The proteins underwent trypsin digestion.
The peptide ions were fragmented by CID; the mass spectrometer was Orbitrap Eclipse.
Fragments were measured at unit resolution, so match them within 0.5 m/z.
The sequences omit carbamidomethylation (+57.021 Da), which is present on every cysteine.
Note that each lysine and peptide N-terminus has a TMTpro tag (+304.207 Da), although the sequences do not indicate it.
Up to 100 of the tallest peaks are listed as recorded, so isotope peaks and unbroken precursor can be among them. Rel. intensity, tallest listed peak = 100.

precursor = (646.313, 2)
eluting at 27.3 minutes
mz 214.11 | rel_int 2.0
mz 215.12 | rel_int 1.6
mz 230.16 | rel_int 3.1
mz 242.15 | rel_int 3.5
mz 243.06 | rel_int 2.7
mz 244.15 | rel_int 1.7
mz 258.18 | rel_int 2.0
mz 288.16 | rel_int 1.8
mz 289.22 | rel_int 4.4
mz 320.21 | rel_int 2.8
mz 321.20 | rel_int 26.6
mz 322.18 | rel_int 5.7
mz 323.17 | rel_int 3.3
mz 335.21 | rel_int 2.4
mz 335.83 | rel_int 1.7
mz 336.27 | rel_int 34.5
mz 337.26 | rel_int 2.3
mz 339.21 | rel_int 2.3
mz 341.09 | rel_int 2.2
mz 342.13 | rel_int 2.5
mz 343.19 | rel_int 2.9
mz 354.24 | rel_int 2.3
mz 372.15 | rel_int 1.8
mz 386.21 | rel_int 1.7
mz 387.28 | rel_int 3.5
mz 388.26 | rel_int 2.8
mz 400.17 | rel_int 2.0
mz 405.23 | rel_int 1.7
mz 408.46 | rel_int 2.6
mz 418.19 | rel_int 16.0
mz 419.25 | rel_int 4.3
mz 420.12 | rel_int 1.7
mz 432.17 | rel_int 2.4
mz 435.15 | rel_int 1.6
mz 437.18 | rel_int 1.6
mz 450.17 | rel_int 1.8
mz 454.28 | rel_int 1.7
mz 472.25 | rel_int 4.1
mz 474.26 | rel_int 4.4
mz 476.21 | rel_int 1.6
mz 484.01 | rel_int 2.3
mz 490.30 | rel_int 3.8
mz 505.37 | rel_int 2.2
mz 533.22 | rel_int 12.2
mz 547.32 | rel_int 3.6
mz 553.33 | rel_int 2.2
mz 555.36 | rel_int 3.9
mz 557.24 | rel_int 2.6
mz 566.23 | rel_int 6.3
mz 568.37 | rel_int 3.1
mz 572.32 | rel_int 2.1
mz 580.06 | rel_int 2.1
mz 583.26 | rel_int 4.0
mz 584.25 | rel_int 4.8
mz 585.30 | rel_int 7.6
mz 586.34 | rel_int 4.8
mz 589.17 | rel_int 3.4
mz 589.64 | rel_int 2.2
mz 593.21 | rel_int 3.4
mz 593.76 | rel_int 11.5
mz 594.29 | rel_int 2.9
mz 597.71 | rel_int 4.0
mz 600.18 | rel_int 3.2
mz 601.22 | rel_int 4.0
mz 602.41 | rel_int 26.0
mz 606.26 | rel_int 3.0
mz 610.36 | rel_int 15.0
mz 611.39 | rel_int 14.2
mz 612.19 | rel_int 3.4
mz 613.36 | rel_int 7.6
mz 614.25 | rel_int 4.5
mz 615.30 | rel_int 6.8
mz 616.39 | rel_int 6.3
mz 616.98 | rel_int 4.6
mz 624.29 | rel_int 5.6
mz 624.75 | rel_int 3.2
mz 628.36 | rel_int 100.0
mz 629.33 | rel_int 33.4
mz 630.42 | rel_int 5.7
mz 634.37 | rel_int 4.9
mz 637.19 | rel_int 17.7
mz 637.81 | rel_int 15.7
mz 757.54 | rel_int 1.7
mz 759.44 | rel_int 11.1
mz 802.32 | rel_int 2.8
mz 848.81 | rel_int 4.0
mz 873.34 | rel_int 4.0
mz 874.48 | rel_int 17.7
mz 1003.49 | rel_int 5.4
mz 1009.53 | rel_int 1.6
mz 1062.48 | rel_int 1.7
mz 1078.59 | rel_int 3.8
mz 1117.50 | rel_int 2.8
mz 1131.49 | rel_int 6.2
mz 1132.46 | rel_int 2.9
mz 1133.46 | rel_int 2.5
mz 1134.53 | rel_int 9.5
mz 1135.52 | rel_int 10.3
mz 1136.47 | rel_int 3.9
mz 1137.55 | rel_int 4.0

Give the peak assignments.
- 289.22: y_3 +GGR
- 418.19: y_4 +E
- 533.22: y_5 +D
- 802.32: y_8 +GPD
- 873.34: y_9 +A
- 490.30: b_2 +NA
- 547.32: b_3 +G
- 759.44: b_5 +PD
- 874.48: b_6 +D
- 1003.49: b_7 +E
- 1117.50: b_9 +GG
- 400.17: y_4-H2O
- 472.25: b_2-H2O
- 637.19: precursor-H2O++

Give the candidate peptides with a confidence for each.
NAGPDDEGGR (99%)

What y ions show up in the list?
y3, y4, y5, y8 and y9.

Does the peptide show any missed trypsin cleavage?
No.

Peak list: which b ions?
b2, b3, b5, b6, b7 and b9.

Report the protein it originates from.
Cys-tRNA(Pro) deacylase YbaK (KY5_5191, A0A291QES5), residues 92 to 101.